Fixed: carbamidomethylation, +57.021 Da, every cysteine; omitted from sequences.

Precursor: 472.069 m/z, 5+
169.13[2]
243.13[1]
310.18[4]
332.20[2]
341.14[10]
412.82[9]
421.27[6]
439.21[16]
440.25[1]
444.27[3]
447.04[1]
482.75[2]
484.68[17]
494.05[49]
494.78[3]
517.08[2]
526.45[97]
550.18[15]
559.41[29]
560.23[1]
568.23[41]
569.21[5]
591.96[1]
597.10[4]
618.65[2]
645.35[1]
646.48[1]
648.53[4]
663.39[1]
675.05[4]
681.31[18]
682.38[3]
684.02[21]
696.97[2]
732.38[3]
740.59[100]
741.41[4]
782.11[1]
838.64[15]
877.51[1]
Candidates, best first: {"AIKAKMDELRPLIPVLEEYK": "90%"}
Modifications: none
Elemental formula: C108H182N26O30S
Backbone bonds with an ion: 8 of 19
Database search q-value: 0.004
Neutral mass: 2355.309 Da
Peak assignments: {"740.59": "b13++", "526.45": "b14+++", "494.05": "b13+++", "568.23": "y4+", "559.41": "b15+++", "684.02": "b12++", "681.31": "y5+", "439.21": "y3+", "550.18": "y4-H2O+", "838.64": "b15++", "341.14": "y5++", "421.27": "y3-H2O+", "569.21": "y4+ isotope", "310.18": "y2+", "675.05": "b12-H2O++", "682.38": "y5+ isotope", "444.27": "b8++", "440.25": "y3+ isotope"}

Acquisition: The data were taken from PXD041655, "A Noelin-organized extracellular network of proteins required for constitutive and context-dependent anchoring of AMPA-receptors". The study covers Mus musculus and Rattus norvegicus. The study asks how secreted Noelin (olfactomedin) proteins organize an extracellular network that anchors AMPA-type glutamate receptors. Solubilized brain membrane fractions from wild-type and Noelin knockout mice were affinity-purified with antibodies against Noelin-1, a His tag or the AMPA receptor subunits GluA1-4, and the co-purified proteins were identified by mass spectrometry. The sample: method: Orbitrap Elite, nanoLC-MS/MS, CID top-10, positive; genotype: wild type; treatment: affinity purification with anti-His-tag antibody. Digested with trypsin. Frag. method: CID. MS2 resolution: low (0.5 m/z tolerance).